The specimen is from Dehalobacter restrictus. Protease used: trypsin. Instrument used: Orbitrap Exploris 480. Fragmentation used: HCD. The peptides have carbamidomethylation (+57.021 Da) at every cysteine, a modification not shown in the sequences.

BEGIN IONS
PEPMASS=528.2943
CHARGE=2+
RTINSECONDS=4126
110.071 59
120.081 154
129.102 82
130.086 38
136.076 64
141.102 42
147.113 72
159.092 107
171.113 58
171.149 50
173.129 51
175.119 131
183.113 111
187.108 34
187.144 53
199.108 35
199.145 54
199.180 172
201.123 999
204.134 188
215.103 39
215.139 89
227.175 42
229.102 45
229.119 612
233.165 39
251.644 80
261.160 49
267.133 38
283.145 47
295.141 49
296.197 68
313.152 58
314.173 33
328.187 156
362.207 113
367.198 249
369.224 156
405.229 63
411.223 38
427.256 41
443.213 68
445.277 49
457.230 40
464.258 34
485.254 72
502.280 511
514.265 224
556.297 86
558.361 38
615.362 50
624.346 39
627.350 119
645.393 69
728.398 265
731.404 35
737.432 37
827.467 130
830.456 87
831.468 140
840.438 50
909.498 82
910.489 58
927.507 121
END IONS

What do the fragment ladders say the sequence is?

Precursor neutral mass is 1054.574 Da (m/z 528.2943, charge state 2+).

The y series is read from the C-terminus and starts from water plus a proton (19.018):
y1 147.113: +128.095 = K
y2 204.134: +57.021 = G
y3 367.198: +163.064 = Y
y4 514.265: +147.067 = F
y5 627.350: +113.085 = L/I
y6 728.398: +101.048 = T
y7 827.467: +99.069 = V
MH+ - last y ion: 228.11 = a gap that may be D + L/I, or E + V (this step gives no order)

Here is the b series, read from the N-terminus and starting from a proton (1.007):
b2 229.119: +228.112 = a gap that may be D + L/I, or E + V, or M + P (this step gives no order)
b3 328.187: +99.068 = V

Result: {228.112}VTLFYGK, incomplete where a mass is shown. Each L may be isoleucine.

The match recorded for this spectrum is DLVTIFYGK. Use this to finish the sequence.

- DL: calculated 228.111, observed 228.112
Peptide mass: 1054.570 Da (calculated).

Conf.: 99%
Interpreted peaks: 120.081 is Imm-F; 129.102 is y1-H2O+; 130.086 is y1-NH3+; 136.076 is Imm-Y; 147.113 is y1+; 187.108 is y2-NH3+; 187.144 is internal-TI-CO; 201.123 is a2+; 204.134 is y2+; 215.139 is internal-TI; 229.119 is b2+; 233.165 is internal-IF-CO; 261.160 is internal-IF; 328.187 is b3+; 362.207 is internal-TIF; 367.198 is y3+; 405.229 is y7-H2O++; 411.223 is b4-H2O+; 514.265 is y4+; 627.350 is y5+; 728.398 is y6+; 827.467 is y7+
Another precursor seems to contribute: LDVVEVPTNLPMVR, charge 3, m/z 527.96; its peaks: 175.119 is y1+; 427.256 is b4+; 502.280 is y4+; 556.297 is b5+; 615.362 is y5+; 830.456 is y7+; 927.507 is y8+